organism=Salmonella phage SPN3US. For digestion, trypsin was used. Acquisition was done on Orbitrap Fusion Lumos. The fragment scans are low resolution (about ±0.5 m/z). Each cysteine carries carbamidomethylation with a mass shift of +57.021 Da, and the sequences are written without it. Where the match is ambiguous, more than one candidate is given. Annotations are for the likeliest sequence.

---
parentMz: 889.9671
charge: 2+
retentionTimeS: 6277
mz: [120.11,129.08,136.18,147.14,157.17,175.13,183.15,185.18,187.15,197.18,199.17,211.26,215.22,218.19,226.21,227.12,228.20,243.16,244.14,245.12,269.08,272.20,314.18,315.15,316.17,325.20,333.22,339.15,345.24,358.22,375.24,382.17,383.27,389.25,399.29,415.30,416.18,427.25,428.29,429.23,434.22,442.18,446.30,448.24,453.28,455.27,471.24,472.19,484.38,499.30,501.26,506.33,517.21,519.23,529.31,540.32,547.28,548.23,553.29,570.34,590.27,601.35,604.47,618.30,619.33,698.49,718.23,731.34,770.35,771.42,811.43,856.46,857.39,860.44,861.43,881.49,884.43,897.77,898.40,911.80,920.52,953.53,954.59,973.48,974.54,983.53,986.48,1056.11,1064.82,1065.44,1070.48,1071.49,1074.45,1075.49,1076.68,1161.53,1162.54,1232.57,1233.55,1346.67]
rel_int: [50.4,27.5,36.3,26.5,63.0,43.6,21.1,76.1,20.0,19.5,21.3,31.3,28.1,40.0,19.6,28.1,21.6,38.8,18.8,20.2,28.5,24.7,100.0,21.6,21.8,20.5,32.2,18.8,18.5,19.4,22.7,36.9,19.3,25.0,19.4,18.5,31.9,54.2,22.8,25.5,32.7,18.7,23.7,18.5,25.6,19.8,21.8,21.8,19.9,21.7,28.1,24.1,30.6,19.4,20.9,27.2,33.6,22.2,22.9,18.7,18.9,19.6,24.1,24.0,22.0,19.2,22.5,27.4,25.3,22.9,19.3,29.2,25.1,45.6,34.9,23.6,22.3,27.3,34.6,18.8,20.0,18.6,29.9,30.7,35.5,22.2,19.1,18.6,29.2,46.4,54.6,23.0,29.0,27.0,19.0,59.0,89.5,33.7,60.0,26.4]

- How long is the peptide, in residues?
  Residues: 18.

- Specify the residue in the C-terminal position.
  Arginine, symbol R.

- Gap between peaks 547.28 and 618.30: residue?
  The two peaks differ by 71.02; this matches alanine (A), residue mass 71.04.

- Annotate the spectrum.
  175.13  y1
375.24  y3
446.30  y4
517.21  y5
731.34  y7
860.44  y8
973.48  y9
1074.45  y10
1161.53  y11
1232.57  y12
129.08  b2
434.22  b5
547.28  b6
618.30  b7
157.17  y1-H2O
429.23  y4-NH3
499.30  y5-H2O
345.24  b4-H2O
416.18  b5-H2O
529.31  b6-H2O
519.23  a6
590.27  a7
120.11  Imm-F

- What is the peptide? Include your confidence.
  AGFSALASTIETLAAAER
Est. probability: 0.99
Not ruled out: none in contention

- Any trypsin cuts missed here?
  Missed cleavages: none.

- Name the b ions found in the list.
  b2, b5, b6 and b7.

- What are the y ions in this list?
  y1, y3, y4, y5, y7, y8, y9, y10, y11 and y12.

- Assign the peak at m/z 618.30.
  m/z 618.30 is identified as b7, representing the first 7 residues (AGFSALA), charge 1+.